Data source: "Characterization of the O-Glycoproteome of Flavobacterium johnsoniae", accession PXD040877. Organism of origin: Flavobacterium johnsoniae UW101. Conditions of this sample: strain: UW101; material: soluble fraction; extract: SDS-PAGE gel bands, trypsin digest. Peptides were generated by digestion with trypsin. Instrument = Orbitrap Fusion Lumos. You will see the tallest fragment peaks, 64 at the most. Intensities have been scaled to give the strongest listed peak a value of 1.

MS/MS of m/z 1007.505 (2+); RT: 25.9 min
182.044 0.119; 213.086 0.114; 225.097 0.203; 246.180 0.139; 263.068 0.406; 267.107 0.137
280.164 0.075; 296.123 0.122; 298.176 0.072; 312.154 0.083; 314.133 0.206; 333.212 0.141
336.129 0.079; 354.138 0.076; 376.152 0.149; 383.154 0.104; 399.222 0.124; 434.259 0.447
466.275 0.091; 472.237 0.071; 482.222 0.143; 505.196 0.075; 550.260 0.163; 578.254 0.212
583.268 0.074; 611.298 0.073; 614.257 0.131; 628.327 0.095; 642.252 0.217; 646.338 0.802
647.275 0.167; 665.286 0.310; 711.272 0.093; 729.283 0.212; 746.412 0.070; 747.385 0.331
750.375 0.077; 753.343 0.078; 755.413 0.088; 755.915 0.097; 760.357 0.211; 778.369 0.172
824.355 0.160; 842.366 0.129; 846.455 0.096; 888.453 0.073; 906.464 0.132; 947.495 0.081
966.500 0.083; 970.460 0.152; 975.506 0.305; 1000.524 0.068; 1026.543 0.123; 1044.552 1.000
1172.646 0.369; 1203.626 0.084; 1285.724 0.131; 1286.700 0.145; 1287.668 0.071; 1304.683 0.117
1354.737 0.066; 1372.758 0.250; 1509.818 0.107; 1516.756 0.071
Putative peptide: DM(+15.99)IEHSLKPTVTPDTSVK
Confidence: 99%
Modifications: oxidation on M2
Molecular formula: C86H144N22O31S
Calculated monoisotopic mass: 2013.0089 Da
Matched intensity: 84%
Bonds covered: 14 of 17
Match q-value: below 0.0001
Protein: KpsF/GutQ family protein (Fjoh_0282, A5FNA5)
Precursor neutral mass: 2012.995 Da
Order not shown by the fragments: D1-M2, P13-D14, V17-K18
Ions assigned:
ion	m/z
y2	246.180
y3	333.212
y4	434.259
y6	646.338
y7	747.385
y8	846.455
y9	947.495
y10	1044.552
y11	1172.646
y12	1285.724
y13	1372.758
y14	1509.818
y14 2+	755.413
b2	263.068
b3	376.152
b4	505.196
b5	642.252
b6	729.283
b7	842.366
b8	970.460
y6-H2O	628.327
y10-H2O	1026.543
y14-H2O 2+	746.412
b3-CH4SO	312.154
b5-CH4SO	578.254
b6-CH4SO	665.286
b6-H2O	711.272
b7-CH4SO	778.369
b7-H2O	824.355
b8-CH4SO	906.464
b11-CH4SO	1203.626
b12-CH4SO	1304.683
b14-CH4SO	1516.756
a5	614.257
precursor-CH4SO 2+	975.506
PD internal	213.086
HS internal	225.097
EH internal	267.107
PTV-H2O internal	280.164
TPD-H2O internal	296.123
PTV internal	298.176
TPD internal	314.133
EHS-H2O internal	336.129
EHS internal	354.138
PTVT internal	399.222
HSLK internal	466.275
PTVTPD internal	611.298
y14 2+ 13C	755.915